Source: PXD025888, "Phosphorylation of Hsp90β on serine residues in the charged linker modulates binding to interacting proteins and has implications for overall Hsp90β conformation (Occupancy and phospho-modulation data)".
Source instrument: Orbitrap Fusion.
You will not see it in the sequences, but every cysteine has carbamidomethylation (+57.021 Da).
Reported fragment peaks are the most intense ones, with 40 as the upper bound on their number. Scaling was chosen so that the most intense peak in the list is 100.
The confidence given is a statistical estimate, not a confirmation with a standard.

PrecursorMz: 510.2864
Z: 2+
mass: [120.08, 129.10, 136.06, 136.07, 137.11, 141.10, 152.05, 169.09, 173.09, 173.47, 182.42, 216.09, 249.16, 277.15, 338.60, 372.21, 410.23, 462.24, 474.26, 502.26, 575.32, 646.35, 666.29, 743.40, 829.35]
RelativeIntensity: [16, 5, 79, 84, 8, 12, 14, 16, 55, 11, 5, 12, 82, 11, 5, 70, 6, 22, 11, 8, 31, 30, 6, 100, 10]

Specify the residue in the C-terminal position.
Lysine, written K.

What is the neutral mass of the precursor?
A neutral mass of 1018.558 Da follows from (m/z − 1.00728) × 2.

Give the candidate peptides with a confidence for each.
YLPALGYSK[+8.0142]
Certainty: 0.99

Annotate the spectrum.
743.40 is y7, 136.07 is Y immonium, 249.16 is a2, 372.21 is y7^2+, 575.32 is y5, 646.35 is y6, 462.24 is y4, 169.09 is PA internal, 141.10 is PA-CO internal, 277.15 is b2, 502.26 is PALGY internal, 137.11 is y1-H2O

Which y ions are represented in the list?
y4, y5, y6 and y7.

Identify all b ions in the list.
b2.